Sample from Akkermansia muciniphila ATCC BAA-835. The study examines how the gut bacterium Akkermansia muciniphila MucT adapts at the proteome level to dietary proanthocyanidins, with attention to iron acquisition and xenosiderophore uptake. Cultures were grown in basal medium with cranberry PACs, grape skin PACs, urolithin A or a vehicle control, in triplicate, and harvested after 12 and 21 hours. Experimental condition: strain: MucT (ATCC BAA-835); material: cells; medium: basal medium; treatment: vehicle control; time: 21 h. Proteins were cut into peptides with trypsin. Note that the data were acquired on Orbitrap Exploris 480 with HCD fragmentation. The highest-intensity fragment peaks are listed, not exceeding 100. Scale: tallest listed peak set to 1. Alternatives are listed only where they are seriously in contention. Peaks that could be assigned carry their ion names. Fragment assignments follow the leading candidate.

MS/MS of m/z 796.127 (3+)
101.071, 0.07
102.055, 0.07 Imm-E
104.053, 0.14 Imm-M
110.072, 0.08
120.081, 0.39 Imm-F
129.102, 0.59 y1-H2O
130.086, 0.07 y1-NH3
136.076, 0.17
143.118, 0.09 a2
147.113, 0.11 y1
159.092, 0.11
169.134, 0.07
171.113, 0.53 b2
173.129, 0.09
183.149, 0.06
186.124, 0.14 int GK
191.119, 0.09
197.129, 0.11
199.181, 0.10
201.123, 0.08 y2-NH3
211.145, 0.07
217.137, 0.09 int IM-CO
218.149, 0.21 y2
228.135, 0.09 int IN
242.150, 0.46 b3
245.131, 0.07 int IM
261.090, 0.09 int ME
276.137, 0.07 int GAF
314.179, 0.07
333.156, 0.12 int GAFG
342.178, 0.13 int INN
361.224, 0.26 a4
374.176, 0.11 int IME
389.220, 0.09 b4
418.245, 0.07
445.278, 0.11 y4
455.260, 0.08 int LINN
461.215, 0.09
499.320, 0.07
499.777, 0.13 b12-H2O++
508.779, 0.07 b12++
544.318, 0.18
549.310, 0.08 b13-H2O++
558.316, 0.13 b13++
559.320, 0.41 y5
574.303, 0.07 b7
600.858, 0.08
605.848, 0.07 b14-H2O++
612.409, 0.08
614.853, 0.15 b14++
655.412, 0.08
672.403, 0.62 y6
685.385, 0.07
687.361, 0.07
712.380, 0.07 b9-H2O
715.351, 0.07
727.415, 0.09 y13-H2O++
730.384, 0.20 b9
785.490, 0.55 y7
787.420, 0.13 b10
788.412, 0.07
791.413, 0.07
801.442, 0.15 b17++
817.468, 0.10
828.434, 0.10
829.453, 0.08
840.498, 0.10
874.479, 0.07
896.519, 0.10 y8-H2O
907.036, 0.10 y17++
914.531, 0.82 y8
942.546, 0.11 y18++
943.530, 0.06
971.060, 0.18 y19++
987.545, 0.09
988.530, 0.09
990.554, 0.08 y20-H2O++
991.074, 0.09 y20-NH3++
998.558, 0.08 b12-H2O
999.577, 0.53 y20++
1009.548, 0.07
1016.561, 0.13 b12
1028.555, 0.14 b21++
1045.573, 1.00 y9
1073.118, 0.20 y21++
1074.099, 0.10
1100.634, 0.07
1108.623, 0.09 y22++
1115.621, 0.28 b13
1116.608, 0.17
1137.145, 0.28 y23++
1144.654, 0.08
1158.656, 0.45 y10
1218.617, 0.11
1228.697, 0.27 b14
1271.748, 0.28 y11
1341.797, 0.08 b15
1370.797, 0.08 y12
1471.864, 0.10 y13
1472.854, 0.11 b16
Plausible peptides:
1) IGAFGGAGVGKTVLIMELINNIAK (0.99)
Mods: none
Chemical formula: C108H184N28O30S
Explained intensity: 79%
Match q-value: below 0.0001
Protein match: ATP synthase subunit beta (atpD, B2UNX4)
Organism: Akkermansia muciniphila
Measured neutral mass: 2385.359 Da